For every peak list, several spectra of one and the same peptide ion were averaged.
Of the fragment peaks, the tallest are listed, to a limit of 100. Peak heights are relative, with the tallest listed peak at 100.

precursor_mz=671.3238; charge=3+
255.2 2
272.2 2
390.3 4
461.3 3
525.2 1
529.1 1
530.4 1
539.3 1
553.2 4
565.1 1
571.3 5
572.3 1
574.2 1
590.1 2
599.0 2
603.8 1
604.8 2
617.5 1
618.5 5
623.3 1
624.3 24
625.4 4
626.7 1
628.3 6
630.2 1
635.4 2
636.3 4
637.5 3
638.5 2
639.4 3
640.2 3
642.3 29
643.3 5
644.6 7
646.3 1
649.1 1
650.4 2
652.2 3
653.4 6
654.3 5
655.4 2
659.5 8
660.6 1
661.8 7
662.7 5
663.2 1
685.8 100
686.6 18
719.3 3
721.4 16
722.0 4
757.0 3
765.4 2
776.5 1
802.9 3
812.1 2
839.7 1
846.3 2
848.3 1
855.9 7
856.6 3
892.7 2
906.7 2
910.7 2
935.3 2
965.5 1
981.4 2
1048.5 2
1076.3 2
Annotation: 685.8 y12^2; 642.3 b7; 624.3 b7-H2O; 721.4 y13^2 or b8-H2O; 643.3 b7 isotope; 571.3 b6; 553.2 b6-H2O; 625.4 b7-H2O isotope; 390.3 y3; 719.3 y6; 757.0 y14^2; 802.9 b16-H2O^2; 461.3 y4; 812.1 b16^2; 935.3 y8; 572.3 b6 isotope
Proposed peptide: AETPTAAPPQISEEEASQR
How sure: high
PTMs: none
Calculated monoisotopic mass: 2010.9494 Da
Explained intensity: 58%
Bond coverage: 7 of 18
Protein match: Eukaryotic translation initiation factor 4 gamma (tif471, Q10475)
Protein positions: 507-525
Protein's organism: Schizosaccharomyces pombe
Order not fixed by the main ion series: A1-T5, P8-I11, S12-E13, S17-R19

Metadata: Species sampled: Schizosaccharomyces pombe. Method used for fragmentation: CID. Fragments were measured at unit resolution, so match them within 0.5 m/z.